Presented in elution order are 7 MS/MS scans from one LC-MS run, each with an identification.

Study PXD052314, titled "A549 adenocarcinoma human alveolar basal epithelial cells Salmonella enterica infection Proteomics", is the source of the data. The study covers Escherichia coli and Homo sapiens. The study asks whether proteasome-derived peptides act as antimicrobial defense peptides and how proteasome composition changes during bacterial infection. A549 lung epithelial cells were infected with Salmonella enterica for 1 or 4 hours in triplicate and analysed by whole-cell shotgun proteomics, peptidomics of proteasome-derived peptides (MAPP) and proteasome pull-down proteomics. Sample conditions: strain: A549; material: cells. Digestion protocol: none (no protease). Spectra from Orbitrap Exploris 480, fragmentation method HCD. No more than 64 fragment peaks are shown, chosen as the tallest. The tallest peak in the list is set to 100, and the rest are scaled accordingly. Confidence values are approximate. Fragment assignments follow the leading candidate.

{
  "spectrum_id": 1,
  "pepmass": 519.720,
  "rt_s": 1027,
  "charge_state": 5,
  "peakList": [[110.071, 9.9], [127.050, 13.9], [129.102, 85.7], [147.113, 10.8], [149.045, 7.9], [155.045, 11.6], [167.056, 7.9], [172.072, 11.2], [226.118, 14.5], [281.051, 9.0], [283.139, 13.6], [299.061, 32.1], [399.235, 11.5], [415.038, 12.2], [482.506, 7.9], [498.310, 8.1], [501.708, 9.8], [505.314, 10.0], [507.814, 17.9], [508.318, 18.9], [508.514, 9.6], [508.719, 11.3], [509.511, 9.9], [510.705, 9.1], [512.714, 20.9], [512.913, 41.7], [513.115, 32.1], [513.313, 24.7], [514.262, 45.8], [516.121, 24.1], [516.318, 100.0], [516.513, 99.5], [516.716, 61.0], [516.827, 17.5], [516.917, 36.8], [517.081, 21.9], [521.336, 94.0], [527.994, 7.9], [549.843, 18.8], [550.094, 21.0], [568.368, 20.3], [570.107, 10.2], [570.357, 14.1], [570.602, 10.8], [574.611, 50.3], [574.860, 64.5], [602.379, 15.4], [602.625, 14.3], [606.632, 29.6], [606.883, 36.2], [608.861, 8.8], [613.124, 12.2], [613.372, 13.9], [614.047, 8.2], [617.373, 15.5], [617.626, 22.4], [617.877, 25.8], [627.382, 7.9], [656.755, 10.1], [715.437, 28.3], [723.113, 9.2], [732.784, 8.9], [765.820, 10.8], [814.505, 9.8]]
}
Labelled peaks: [(147.113, "y1+"), (568.368, "y4+"), (715.437, "y5+"), (814.505, "y6+"), (507.814, "y8++"), (614.047, "y15+++"), (656.755, "y16+++"), (732.784, "y18+++"), (508.318, "y21^5"), (172.072, "b2+"), (399.235, "b4+"), (514.262, "b5+"), (129.102, "y1-H2O+"), (155.045, "b2-NH3+"), (283.139, "b3-NH3+"), (516.121, "p-H2O^5"), (516.318, "p-NH3^5"), (513.313, "internal IKDR"), (110.071, "imm H"), (508.514, "y21^5 iso1"), (508.719, "y21^5 iso2")]
Rank 1: GNKVDIKDRKVKAKSIVFHRKK (prob. 99%)
Share of listed intensity explained: 33%; Bond coverage: 11 of 21; Species: Homo sapiens; Observed mass: 2593.564 Da

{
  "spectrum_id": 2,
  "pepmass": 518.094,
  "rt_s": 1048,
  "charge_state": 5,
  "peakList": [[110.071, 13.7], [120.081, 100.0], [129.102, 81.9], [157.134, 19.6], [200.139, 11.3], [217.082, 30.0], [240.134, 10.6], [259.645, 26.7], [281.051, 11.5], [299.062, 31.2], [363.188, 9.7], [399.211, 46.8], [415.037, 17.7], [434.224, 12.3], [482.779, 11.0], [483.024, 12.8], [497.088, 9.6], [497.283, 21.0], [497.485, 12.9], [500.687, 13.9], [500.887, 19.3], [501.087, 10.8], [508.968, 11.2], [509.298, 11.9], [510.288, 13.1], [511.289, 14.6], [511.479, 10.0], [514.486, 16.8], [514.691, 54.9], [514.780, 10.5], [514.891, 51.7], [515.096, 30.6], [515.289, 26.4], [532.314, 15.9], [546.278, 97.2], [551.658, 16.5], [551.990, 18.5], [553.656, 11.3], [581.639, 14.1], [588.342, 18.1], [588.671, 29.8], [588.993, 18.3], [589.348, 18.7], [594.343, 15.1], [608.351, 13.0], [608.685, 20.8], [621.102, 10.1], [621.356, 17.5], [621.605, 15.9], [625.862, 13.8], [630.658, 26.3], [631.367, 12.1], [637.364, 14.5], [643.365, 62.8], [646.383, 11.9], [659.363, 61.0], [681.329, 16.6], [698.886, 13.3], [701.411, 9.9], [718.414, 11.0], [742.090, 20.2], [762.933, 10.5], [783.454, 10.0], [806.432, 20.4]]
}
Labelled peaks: [(363.188, "y3+"), (434.224, "y4+"), (698.886, "y13++"), (762.933, "y14++"), (551.658, "y15+++"), (594.343, "y16+++"), (643.365, "y17+++"), (399.211, "b3+"), (546.278, "b4+"), (659.363, "b5+"), (806.432, "b6+"), (718.414, "b18+++"), (742.090, "b19+++"), (217.082, "y2-H2O+"), (621.356, "y12-H2O++"), (631.367, "a5+"), (514.486, "p-H2O^5"), (514.691, "p-NH3^5"), (200.139, "internal KA"), (110.071, "imm H"), (120.081, "imm F"), (514.891, "p-NH3^5 iso1"), (515.096, "p-NH3^5 iso2"), (551.990, "y15+++ iso1")]
Rank 1: NRQFLFQKKHVGRSKAQVAKES (prob. 90%)
Share of listed intensity explained: 52%; Bond coverage: 9 of 21; Species: Homo sapiens; Observed mass: 2585.434 Da

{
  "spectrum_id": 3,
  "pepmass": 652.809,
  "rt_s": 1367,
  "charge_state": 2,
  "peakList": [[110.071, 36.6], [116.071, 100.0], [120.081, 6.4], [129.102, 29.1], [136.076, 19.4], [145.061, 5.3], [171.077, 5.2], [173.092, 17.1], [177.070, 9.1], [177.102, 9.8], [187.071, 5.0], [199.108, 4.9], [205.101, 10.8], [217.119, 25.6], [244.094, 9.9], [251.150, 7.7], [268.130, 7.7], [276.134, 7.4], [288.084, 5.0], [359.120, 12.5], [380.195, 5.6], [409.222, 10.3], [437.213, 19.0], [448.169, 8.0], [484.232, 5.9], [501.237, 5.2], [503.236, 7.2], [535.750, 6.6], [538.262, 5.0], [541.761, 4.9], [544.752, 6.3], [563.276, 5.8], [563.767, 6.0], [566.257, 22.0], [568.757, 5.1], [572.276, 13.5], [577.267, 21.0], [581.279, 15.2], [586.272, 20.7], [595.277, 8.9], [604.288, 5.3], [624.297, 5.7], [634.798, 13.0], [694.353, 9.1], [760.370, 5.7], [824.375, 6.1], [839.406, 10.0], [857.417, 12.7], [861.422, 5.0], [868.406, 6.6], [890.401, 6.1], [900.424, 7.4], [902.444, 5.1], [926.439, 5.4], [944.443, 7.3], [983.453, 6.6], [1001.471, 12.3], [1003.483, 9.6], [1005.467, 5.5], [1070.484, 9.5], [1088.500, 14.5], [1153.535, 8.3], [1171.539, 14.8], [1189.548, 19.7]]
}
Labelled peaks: [(116.071, "y1+"), (217.119, "y2+"), (868.406, "y8+"), (1005.467, "y9+"), (503.236, "y9++"), (187.071, "b2+"), (437.213, "b4+"), (566.257, "b5+"), (694.353, "b6+"), (857.417, "b7+"), (944.443, "b8+"), (1001.471, "b9+"), (501.237, "b9++"), (1088.500, "b10+"), (544.752, "b10++"), (1189.548, "b11+"), (595.277, "b11++"), (199.108, "y2-H2O+"), (839.406, "b7-H2O+"), (926.439, "b8-H2O+"), (983.453, "b9-H2O+"), (1070.484, "b10-H2O+"), (535.750, "b10-H2O++"), (1171.539, "b11-H2O+"), (586.272, "b11-H2O++"), (409.222, "a4+"), (538.262, "a5+"), (145.061, "internal SG"), (251.150, "internal LH"), (380.195, "internal LHE"), (110.071, "imm H"), (136.076, "imm Y")]
Rank 1: ADLHEKYSGSTP (prob. 99%)
Share of listed intensity explained: 61%; Bond coverage: 10 of 11; Species: Homo sapiens; Observed mass: 1303.603 Da

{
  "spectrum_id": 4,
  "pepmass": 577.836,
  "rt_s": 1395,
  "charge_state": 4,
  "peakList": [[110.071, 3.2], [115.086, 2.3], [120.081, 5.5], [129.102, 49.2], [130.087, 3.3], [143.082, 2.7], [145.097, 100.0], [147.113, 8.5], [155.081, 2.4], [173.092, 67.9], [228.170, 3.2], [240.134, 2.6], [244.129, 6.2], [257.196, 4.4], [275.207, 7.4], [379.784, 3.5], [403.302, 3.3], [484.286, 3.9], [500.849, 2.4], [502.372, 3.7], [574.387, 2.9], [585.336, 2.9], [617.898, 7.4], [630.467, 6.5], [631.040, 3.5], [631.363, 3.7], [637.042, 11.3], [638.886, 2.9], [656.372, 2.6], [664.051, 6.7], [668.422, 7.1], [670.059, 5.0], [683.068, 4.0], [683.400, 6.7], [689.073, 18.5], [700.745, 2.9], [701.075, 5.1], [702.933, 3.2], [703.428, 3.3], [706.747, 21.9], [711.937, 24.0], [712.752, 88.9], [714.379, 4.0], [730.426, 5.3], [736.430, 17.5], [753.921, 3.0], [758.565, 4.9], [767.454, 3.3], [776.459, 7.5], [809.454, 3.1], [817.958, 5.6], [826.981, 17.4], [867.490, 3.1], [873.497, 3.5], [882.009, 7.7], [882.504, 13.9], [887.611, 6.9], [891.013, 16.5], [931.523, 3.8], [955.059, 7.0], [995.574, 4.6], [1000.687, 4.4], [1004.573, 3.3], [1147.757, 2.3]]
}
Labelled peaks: [(147.113, "y1+"), (275.207, "y2+"), (403.302, "y3+"), (502.372, "y4+"), (630.467, "y5+"), (758.565, "y6+"), (379.784, "y6++"), (887.611, "y7+"), (1000.687, "y8+"), (500.849, "y8++"), (1147.757, "y9+"), (574.387, "y9++"), (617.898, "y10++"), (668.422, "y11++"), (711.937, "y12++"), (776.459, "y13++"), (826.981, "y14++"), (891.013, "y15++"), (955.059, "y16++"), (637.042, "y16+++"), (670.059, "y17+++"), (689.073, "y18+++"), (712.752, "y19+++"), (736.430, "y20+++"), (173.092, "b2+"), (244.129, "b3+"), (656.372, "b7+"), (129.102, "y1-H2O+"), (130.087, "y1-NH3+"), (257.196, "y2-H2O+"), (702.933, "y12-H2O++"), (703.428, "y12-NH3++"), (767.454, "y13-H2O++"), (882.009, "y15-H2O++"), (882.504, "y15-NH3++"), (155.081, "b2-H2O+"), (145.097, "a2+"), (115.086, "internal AA-CO"), (143.082, "internal AA"), (228.170, "internal VK"), (120.081, "imm F")]
Rank 1: TAAGVKQTESTSFLEKKVKKK (prob. 99%)
Share of listed intensity explained: 84%; Bond coverage: 20 of 20; Species: Homo sapiens; Observed mass: 2307.315 Da

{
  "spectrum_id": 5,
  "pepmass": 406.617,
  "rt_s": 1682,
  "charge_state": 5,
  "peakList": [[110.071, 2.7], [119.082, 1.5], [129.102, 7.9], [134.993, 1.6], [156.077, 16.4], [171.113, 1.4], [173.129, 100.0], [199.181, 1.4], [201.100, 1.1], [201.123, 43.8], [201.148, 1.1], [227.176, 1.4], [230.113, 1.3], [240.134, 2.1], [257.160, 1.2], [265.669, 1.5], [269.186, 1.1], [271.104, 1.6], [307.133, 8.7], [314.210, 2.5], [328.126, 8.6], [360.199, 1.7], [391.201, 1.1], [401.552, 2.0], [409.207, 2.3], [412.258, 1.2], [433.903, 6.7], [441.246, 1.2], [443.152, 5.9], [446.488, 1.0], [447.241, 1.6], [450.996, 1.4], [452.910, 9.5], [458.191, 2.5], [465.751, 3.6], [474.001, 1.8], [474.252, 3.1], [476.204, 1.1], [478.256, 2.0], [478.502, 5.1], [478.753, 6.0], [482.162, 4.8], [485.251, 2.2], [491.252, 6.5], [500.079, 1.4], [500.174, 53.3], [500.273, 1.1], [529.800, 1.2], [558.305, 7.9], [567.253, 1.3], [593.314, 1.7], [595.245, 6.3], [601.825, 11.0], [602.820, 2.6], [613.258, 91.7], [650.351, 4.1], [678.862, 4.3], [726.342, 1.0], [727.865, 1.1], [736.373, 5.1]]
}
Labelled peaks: [(360.199, "y4+"), (409.207, "y7++"), (465.751, "y8++"), (529.800, "y9++"), (558.305, "y10++"), (601.825, "y11++"), (401.552, "y11+++"), (650.351, "y12++"), (433.903, "y12+++"), (678.862, "y13++"), (452.910, "y13+++"), (736.373, "y14++"), (491.252, "y14+++"), (230.113, "b2+"), (593.314, "y11-NH3++"), (727.865, "y14-NH3++"), (441.246, "b4-H2O+")]
Rank 1: TQKTVDGPSGKLWRDGRGA (prob. 99%)
Share of listed intensity explained: 15%; Bond coverage: 10 of 18; Species: Homo sapiens; Observed mass: 2028.049 Da

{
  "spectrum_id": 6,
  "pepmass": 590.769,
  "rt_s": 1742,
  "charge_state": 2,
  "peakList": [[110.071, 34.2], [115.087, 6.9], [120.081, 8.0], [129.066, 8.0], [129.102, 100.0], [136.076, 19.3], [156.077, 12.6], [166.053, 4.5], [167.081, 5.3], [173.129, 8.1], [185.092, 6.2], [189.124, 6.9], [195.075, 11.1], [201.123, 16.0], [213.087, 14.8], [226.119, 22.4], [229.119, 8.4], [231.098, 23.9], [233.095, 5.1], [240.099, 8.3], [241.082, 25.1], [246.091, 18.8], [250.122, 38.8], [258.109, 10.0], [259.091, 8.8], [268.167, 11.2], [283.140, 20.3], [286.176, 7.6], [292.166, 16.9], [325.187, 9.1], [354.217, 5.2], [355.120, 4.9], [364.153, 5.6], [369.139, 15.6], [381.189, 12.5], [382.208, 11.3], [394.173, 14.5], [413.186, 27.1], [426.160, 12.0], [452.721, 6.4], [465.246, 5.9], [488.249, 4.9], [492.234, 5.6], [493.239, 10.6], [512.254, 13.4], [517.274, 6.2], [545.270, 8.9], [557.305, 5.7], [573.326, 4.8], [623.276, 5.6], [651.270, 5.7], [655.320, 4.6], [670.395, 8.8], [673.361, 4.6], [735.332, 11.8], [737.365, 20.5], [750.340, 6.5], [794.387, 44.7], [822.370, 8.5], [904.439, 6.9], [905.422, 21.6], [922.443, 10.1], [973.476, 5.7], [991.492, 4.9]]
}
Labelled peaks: [(250.122, "y2+"), (413.186, "y3+"), (512.254, "y4+"), (737.365, "y6+"), (794.387, "y7+"), (922.443, "y8+"), (259.091, "b2+"), (233.095, "y2-NH3+"), (905.422, "y8-NH3+"), (241.082, "b2-H2O+"), (369.139, "b3-H2O+"), (426.160, "b4-H2O+"), (651.270, "b6-H2O+"), (750.340, "b7-H2O+"), (231.098, "a2+"), (283.140, "internal QGP"), (325.187, "internal PQV"), (382.208, "internal GPQV"), (488.249, "internal PQVY"), (136.076, "imm Y")]
Rank 1: EEQGPQVYKC (prob. 98%)
Share of listed intensity explained: 41%; Bond coverage: 6 of 9; Species: Homo sapiens; Observed mass: 1179.523 Da

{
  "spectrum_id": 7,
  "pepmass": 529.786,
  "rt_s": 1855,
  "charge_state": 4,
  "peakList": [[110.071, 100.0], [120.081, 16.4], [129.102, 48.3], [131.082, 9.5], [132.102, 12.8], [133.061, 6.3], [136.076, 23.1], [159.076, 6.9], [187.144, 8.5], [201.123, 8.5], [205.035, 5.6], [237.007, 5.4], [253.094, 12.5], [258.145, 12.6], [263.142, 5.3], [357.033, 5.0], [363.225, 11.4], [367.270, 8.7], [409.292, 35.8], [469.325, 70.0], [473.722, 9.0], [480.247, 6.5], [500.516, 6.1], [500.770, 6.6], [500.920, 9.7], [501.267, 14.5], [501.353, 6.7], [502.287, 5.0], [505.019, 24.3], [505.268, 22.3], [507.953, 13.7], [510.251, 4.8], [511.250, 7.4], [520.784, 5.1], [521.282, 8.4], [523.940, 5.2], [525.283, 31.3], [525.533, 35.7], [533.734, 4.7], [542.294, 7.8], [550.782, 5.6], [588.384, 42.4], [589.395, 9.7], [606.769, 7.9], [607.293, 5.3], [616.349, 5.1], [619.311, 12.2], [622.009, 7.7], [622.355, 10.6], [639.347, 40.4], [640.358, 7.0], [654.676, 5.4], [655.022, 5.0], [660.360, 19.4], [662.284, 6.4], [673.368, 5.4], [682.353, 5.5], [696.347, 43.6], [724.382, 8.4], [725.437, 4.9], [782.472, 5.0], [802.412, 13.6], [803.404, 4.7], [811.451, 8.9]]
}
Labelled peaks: [(501.353, "y4+"), (588.384, "y5+"), (725.437, "y6+"), (363.225, "y6++"), (782.472, "y7+"), (673.368, "y11++"), (811.451, "y13++"), (622.009, "y15+++"), (660.360, "y16+++"), (253.094, "b2+"), (619.311, "b9++"), (696.347, "b11++"), (510.251, "b12+++"), (525.283, "p-H2O++++"), (525.533, "p-NH3++++"), (110.071, "imm H"), (120.081, "imm F"), (136.076, "imm Y")]
Rank 1: HDNKYIRYFPGHSKRVV (prob. 99%)
Share of listed intensity explained: 42%; Bond coverage: 9 of 16; Species: Homo sapiens; Observed mass: 2115.115 Da